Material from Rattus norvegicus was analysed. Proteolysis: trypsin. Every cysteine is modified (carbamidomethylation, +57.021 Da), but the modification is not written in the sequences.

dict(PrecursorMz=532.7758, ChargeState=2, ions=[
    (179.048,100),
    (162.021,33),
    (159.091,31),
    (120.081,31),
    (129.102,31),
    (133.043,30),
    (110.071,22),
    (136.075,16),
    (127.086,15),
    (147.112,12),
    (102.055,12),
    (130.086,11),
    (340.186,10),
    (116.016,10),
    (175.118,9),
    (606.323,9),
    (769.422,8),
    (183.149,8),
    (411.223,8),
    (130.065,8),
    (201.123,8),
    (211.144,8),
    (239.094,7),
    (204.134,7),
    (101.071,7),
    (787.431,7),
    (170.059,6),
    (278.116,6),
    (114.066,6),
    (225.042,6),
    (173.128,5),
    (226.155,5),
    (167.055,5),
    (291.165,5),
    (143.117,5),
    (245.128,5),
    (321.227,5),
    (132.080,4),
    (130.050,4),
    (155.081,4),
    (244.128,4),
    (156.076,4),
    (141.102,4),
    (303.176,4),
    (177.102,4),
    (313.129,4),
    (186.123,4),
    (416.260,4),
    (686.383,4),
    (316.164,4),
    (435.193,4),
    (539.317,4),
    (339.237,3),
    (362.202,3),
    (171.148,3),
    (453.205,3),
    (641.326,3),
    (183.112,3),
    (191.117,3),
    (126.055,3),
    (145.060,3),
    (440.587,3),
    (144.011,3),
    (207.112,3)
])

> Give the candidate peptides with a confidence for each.
KPLEAFTVC [99%]

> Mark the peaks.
[(102.055, "immonium E"), (120.081, "immonium F"), (133.043, "immonium C(cam)"), (179.048, "y1"), (226.155, "b2"), (278.116, "y2"), (321.227, "b3-H2O"), (339.237, "b3"), (340.186, "internal PLE"), (411.223, "internal PLEA"), (539.317, "b5"), (686.383, "b6"), (769.422, "b7-H2O"), (787.431, "b7")]